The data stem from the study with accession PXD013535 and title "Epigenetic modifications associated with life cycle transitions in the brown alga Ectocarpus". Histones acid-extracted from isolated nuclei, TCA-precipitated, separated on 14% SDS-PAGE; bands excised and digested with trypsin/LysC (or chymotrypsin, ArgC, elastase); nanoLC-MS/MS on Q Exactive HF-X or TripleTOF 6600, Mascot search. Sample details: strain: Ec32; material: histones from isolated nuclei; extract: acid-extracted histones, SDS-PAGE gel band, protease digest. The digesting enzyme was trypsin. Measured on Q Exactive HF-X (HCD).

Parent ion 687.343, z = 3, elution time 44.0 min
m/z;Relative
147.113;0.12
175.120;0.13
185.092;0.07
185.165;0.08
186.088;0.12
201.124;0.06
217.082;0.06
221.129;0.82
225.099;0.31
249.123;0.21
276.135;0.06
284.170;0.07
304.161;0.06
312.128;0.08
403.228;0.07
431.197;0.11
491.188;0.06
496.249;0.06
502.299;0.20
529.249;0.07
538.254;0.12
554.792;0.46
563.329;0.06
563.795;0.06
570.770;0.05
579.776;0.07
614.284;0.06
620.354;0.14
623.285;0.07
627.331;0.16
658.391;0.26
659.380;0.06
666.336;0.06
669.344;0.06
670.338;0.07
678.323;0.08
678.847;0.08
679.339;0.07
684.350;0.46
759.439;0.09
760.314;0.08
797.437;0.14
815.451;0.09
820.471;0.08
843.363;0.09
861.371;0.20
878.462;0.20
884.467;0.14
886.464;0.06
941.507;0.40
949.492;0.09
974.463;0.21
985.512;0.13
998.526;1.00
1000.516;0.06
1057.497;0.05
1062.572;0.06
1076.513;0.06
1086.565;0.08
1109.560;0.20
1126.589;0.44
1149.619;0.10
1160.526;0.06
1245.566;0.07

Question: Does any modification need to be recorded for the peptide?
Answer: Yes. On the peptide: carbamidomethylation on C6 and oxidation on M17.

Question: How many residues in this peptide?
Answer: 19 residues.

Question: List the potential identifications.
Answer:
1. KAVDAC(+57.02)DTLTTSLGPVM(+15.99)HK (confidence 99%)

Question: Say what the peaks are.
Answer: y1 +K (147.113), y2 +H (284.170), y5 +PVM(+15.99) (627.331), y6 +G (684.350), y7 +L (797.437), y8 +S (884.467), y9 +T (985.512), y10 +T (1086.565), b8 (861.371), b8²⁺ (431.197), b9 +L (974.463), b10²⁺ +T (538.254), y5-CH4SO (563.329), y6-CH4SO (620.354), y8-CH4SO (820.471), b8-H2O (843.363), b10-H2O (1057.497), b10-H2O²⁺ (529.249), b11-H2O²⁺ (579.776), b12-H2O (1245.566), b12-H2O²⁺ (623.285)